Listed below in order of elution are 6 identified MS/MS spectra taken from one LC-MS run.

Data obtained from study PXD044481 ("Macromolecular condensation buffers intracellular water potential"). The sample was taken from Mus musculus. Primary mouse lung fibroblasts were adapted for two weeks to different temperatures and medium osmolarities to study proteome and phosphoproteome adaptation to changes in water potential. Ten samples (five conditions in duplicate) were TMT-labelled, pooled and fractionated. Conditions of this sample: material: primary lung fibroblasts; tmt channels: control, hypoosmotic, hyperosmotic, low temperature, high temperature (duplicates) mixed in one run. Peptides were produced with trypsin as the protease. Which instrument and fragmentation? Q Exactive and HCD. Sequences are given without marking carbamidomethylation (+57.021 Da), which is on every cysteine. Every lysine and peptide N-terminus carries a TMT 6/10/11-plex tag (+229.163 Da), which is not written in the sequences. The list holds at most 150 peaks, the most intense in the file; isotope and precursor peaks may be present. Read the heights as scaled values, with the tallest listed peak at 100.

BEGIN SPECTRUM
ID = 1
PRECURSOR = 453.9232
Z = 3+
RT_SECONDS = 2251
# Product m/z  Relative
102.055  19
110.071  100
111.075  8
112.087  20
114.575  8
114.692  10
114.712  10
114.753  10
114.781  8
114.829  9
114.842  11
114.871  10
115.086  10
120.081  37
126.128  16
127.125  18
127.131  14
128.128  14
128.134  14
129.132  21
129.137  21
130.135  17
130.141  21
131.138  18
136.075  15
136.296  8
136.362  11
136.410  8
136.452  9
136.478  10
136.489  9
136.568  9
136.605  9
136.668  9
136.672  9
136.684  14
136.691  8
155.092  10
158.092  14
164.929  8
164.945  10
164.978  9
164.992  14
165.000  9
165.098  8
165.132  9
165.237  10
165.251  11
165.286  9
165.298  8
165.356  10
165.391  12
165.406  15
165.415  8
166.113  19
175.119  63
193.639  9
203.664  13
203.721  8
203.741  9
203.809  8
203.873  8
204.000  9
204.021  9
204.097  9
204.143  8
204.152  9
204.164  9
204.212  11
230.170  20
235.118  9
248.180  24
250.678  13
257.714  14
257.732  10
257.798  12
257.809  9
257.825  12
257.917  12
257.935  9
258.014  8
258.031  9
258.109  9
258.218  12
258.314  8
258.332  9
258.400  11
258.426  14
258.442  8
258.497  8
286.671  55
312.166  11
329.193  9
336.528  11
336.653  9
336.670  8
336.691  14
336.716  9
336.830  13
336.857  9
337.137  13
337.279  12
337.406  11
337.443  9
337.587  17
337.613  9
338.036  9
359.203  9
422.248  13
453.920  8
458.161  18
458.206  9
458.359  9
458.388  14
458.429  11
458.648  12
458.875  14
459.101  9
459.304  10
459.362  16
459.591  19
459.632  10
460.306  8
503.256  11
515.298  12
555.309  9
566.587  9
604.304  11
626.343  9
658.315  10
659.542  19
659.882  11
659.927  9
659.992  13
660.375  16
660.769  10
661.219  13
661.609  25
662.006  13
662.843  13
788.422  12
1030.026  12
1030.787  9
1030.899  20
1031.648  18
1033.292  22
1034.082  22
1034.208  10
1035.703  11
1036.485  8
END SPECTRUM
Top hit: RADALTSSPGR
Confidence: 0.90
Precursor error: +0.6 ppm
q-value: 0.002
Source protein: DNA replication licensing factor MCM2 (Mcm2, P97310)
Labelled peaks: 112.09 imm R-NH3; 126.13 tag reporter; 127.13 tag reporter; 127.13 tag reporter; 128.13 tag reporter; 128.13 tag reporter; 129.13 tag reporter; 129.14 tag reporter; 130.14 tag reporter; 130.14 tag reporter; 131.14 tag reporter; 158.09 y1-NH3; 165.10 y3²⁺; 175.12 y1; 193.64 b1²⁺; 230.17 tag ion; 286.67 b3²⁺; 312.17 y3-NH3; 329.19 y3; 453.92 p³⁺; 503.26 y5; 555.31 b3-NH3; 604.30 y6; 626.34 b4-NH3; 788.42 y8

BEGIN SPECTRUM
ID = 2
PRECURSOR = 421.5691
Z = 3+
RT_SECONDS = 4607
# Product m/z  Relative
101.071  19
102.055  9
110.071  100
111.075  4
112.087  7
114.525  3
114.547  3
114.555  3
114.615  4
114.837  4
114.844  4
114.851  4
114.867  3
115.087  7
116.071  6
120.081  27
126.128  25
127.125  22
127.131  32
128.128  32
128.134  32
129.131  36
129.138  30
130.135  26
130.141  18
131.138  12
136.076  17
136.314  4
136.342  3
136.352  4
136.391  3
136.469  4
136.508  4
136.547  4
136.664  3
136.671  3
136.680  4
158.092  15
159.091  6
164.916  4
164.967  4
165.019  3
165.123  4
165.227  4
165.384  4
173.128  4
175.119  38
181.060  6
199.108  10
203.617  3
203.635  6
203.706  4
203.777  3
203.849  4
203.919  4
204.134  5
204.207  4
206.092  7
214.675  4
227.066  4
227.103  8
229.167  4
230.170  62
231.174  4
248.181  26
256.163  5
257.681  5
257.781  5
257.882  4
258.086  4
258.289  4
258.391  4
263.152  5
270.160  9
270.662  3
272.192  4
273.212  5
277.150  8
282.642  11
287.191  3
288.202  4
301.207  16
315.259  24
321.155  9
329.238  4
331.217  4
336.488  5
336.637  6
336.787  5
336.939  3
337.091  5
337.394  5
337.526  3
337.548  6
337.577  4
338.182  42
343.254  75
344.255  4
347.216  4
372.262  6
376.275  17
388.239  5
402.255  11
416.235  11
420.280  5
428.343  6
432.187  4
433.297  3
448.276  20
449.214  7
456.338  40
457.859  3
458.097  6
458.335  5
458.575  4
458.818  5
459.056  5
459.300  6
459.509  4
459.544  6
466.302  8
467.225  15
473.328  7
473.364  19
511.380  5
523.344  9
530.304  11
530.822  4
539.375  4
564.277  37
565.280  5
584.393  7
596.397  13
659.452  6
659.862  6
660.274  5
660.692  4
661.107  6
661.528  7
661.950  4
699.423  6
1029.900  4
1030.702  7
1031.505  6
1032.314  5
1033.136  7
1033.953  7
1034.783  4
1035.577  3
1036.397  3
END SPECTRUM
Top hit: IIQDPEYR
Confidence: 0.99
Precursor error: -1.2 ppm
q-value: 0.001
Source protein: Glycogen debranching enzyme (Agl, F8VPN4)
Labelled peaks: 101.07 imm Q; 102.06 imm E; 112.09 imm R-NH3; 126.13 tag reporter; 127.13 tag reporter; 127.13 tag reporter; 128.13 tag reporter; 128.13 tag reporter; 129.13 tag reporter; 129.14 tag reporter; 130.14 tag reporter; 130.14 tag reporter; 131.14 tag reporter; 136.08 imm Y; 158.09 y1-NH3; 175.12 y1; 230.17 tag ion; 231.17 tag ion+i; 282.64 y4²⁺; 315.26 a1; 321.16 y2-NH3; 338.18 y2; 343.25 b1; 344.26 b1+i; 428.34 a2; 449.21 y3-H2O; 456.34 b2; 467.23 y3; 564.28 y4; 565.28 y4+i; 584.39 b3; 699.42 b4

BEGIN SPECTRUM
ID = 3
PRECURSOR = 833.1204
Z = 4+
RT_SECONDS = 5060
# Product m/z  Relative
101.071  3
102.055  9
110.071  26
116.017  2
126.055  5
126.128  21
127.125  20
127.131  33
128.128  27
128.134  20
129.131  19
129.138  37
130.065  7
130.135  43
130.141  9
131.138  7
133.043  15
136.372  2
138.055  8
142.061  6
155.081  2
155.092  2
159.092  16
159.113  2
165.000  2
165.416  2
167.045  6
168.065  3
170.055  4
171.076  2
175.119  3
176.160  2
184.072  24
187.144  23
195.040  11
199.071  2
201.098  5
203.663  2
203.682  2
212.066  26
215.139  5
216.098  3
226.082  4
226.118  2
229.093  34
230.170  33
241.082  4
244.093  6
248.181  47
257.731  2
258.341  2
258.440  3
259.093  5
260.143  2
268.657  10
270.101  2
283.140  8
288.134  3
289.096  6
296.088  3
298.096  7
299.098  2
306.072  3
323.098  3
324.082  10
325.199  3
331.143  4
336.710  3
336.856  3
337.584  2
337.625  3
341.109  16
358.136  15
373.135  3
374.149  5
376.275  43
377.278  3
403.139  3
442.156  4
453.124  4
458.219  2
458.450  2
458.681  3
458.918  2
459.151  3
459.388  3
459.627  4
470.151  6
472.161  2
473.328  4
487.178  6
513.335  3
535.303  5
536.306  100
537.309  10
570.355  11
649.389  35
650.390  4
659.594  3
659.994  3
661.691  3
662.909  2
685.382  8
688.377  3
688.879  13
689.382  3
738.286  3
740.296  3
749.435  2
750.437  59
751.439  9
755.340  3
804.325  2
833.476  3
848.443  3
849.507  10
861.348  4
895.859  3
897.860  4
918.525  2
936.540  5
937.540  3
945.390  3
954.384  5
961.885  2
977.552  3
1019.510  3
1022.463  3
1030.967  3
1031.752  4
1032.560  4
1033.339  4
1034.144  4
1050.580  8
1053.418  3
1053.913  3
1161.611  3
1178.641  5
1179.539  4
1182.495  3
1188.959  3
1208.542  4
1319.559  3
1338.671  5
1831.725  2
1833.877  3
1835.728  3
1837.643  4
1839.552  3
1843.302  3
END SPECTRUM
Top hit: NNEEWTVDSCTECHCQNSVTICK
Confidence: 0.90
Precursor error: -2.9 ppm
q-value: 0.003
Source protein: Thrombospondin-1 (Thbs1, P35441)
Labelled peaks: 101.07 imm Q; 102.06 imm E; 110.07 imm H; 126.13 tag reporter; 127.13 tag reporter; 127.13 tag reporter; 128.13 tag reporter; 128.13 tag reporter; 129.13 tag reporter; 129.14 tag reporter; 130.14 tag reporter; 130.14 tag reporter; 131.14 tag reporter; 133.04 imm C(cam); 159.09 imm W; 230.17 tag ion; 260.14 y2-NH3²⁺; 268.66 y2²⁺; 325.20 y3²⁺; 373.14 NEE internal; 376.28 y1; 377.28 y1+i; 403.14 CQN internal; 536.31 y2; 537.31 y2+i; 649.39 y3; 650.39 y3+i; 750.44 y4; 751.44 y4+i; 849.51 y5; 918.53 y6-H2O; 936.54 y6; 937.54 y6+i; 1050.58 y7; 1161.61 y8-NH3; 1178.64 y8; 1188.96 b17-NH3²⁺; 1338.67 y9

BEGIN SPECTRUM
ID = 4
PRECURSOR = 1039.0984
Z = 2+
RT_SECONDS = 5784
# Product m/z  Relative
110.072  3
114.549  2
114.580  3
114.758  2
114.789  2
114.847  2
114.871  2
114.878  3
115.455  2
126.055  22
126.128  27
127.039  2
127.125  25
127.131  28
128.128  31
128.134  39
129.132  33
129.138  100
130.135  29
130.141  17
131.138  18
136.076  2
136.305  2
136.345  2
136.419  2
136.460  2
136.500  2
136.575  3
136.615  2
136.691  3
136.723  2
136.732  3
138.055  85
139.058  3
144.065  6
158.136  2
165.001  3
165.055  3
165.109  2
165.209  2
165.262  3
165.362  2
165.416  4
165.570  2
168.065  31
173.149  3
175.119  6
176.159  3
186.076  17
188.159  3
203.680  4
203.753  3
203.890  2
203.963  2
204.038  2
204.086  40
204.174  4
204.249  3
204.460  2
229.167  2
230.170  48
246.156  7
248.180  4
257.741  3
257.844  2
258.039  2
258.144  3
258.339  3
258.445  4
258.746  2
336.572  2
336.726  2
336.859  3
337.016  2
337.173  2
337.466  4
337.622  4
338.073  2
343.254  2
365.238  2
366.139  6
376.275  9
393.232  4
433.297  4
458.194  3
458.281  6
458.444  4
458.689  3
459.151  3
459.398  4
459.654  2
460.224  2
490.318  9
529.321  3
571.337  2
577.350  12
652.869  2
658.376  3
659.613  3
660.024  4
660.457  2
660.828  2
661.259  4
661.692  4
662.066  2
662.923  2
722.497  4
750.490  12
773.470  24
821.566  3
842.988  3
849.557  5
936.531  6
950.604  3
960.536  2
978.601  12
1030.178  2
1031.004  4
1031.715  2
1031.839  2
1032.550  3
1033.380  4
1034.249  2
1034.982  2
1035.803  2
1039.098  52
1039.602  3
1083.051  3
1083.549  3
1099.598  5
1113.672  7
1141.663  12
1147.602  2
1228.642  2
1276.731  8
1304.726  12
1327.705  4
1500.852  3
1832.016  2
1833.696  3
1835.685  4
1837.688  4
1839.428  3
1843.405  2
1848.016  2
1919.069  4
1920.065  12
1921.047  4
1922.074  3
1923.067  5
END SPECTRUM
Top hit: YKVEYYPVSGGK
Confidence: 0.99
Precursor error: -2.0 ppm
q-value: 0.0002
Source protein: Collagen alpha-1(XII) chain (Col12a1, Q60847)
Labelled peaks: 126.13 tag reporter; 127.13 tag reporter; 127.13 tag reporter; 128.13 tag reporter; 128.13 tag reporter; 129.13 tag reporter; 129.14 tag reporter; 130.14 tag reporter; 130.14 tag reporter; 131.14 tag reporter; 136.08 imm Y; 230.17 tag ion; 365.24 a1; 376.28 y1; 393.23 b1; 433.30 y2; 490.32 y3; 577.35 y4; 652.87 b6²⁺; 722.50 a2; 750.49 b2; 773.47 y6; 821.57 a3; 842.99 y11²⁺; 849.56 b3; 936.53 y7; 950.60 a4; 978.60 b4; 1039.10 p²⁺; 1039.60 p²⁺+i; 1099.60 y8; 1113.67 a5; 1141.66 b5; 1228.64 y9; 1276.73 a6; 1304.73 b6; 1327.71 y10; 1500.85 b8

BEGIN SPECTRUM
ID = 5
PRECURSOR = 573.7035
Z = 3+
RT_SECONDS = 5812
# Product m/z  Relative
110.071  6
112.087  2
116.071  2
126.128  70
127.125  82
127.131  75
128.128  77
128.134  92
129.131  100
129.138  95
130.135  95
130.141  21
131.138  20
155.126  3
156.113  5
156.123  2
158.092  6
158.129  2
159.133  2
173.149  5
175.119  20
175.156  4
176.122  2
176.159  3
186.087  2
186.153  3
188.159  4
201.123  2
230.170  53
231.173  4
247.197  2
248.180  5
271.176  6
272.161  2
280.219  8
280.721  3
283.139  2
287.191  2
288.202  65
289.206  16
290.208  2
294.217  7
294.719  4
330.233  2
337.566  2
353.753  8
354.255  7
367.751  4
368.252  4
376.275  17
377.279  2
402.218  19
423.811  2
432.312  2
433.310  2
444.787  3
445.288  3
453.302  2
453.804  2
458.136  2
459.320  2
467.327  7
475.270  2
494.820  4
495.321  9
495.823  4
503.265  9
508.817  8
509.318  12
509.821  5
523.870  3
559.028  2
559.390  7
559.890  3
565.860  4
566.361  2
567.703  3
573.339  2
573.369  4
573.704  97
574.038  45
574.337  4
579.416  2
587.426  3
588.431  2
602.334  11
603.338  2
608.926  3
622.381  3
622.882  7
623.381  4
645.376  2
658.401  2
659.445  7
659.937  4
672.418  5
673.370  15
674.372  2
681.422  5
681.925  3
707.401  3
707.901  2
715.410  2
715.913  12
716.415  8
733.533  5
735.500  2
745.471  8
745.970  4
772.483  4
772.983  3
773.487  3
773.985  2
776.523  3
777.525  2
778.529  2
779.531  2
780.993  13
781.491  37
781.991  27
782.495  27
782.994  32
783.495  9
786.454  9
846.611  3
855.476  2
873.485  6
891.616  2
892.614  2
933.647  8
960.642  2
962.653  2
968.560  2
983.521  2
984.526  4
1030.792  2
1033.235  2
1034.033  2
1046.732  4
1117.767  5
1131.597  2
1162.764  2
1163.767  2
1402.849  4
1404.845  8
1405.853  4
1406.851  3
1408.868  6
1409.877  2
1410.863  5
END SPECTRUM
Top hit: GDTVALSLKK
Confidence: 0.99
Precursor error: -1.4 ppm
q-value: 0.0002
Source protein: Cadherin-3 (Cdh3, P10287)
Labelled peaks: 126.13 tag reporter; 127.13 tag reporter; 127.13 tag reporter; 128.13 tag reporter; 128.13 tag reporter; 129.13 tag reporter; 129.14 tag reporter; 130.14 tag reporter; 130.14 tag reporter; 131.14 tag reporter; 230.17 tag ion; 231.17 tag ion+i; 272.16 TVA internal; 287.19 b1; 376.28 y1; 377.28 y1+i; 402.22 b2; 423.81 y3²⁺; 467.33 y4²⁺; 475.27 a3; 503.27 b3; 523.87 y5²⁺; 559.39 y6²⁺; 559.89 y6²⁺+i; 567.70 p-H2O³⁺; 573.70 p³⁺; 574.04 p³⁺+i; 574.34 a4; 602.33 b4; 603.34 b4+i; 608.93 y7²⁺; 645.38 a5; 659.45 y8²⁺; 672.42 b9²⁺; 673.37 b5; 674.37 b5+i; 733.53 y2; 786.45 b6; 846.61 y3; 855.48 b7-H2O; 873.49 b7; 933.65 y4; 968.56 b8-H2O; 1046.73 y5; 1117.77 y6

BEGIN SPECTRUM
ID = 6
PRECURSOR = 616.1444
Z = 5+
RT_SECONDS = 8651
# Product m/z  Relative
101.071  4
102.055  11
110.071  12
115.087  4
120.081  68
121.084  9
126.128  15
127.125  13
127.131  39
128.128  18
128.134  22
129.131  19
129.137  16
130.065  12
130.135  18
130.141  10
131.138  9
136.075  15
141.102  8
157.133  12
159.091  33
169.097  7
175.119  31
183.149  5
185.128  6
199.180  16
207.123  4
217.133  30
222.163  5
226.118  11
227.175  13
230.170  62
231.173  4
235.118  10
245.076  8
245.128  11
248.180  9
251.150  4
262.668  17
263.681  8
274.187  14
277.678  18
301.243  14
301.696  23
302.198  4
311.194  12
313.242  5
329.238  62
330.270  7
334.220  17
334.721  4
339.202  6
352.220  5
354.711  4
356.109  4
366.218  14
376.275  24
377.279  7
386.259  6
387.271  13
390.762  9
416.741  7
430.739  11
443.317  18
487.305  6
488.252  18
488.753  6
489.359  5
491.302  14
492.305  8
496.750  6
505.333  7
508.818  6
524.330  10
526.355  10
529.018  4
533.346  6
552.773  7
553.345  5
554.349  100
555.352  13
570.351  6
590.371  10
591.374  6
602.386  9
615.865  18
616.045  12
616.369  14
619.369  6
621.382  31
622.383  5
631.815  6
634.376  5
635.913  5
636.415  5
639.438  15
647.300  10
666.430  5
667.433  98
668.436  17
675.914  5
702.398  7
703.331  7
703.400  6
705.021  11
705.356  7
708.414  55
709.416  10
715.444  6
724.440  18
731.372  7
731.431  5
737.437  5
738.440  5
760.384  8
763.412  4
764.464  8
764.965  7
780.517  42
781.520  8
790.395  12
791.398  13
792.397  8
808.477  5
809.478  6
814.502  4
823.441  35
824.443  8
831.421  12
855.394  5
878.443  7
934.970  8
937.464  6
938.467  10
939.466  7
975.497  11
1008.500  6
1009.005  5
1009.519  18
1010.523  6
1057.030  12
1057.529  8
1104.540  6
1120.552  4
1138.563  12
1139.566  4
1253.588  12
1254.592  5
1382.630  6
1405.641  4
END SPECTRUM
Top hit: VPQLLIAPFKEEDEWDSPHIVR
Confidence: 0.99
Precursor error: +1.9 ppm
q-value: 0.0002
Source protein: Prolyl 4-hydroxylase subunit alpha-2 (P4ha2, Q60716)
Labelled peaks: 101.07 imm Q; 102.06 imm E; 110.07 imm H; 120.08 imm F; 121.08 imm F+i; 126.13 tag reporter; 127.13 tag reporter; 127.13 tag reporter; 128.13 tag reporter; 128.13 tag reporter; 129.13 tag reporter; 129.14 tag reporter; 130.14 tag reporter; 130.14 tag reporter; 131.14 tag reporter; 141.10 AP-CO internal; 157.13 IA-CO internal; 159.09 imm W; 169.10 AP internal; 175.12 y1; 185.13 IA internal; 199.18 LL-CO internal; 207.12 PH-CO internal; 217.13 PF-CO internal; 226.12 PQ internal; 227.18 LL internal; 230.17 tag ion; 231.17 tag ion+i; 235.12 PH internal; 245.08 ED internal; 245.13 PF internal; 251.15 HI internal; 262.67 y4²⁺; 274.19 y2; 301.24 a1; 311.19 y5²⁺; 329.24 b1; 339.20 PQL internal; 354.71 y6²⁺; 387.27 y3; 487.31 KE internal; 496.75 y8-NH3²⁺; 505.33 FK internal; 524.33 y4; 526.36 a3; 554.35 b3; 555.35 b3+i; 602.39 PFK internal; 616.37 FKE-H2O internal; 621.38 y5; 622.38 y5+i; 634.38 FKE internal; 639.44 a4; 667.43 b4; 668.44 b4+i; 705.02 y15³⁺; 705.36 y15³⁺+i; 708.41 y6; 709.42 y6+i; 731.37 KEED internal; 731.43 PFKE internal; 763.41 FKEE internal; 780.52 b5; 781.52 b5+i; 823.44 y7; 824.44 y7+i; 934.97 y13²⁺; 975.50 PFKEED internal; 1008.50 y14²⁺; 1009.01 y14²⁺+i; 1009.52 y8; 1010.52 y8+i; 1057.03 y15²⁺; 1057.53 y15²⁺+i; 1120.55 y9-H2O; 1138.56 y9; 1139.57 y9+i; 1253.59 y10; 1254.59 y10+i; 1382.63 y11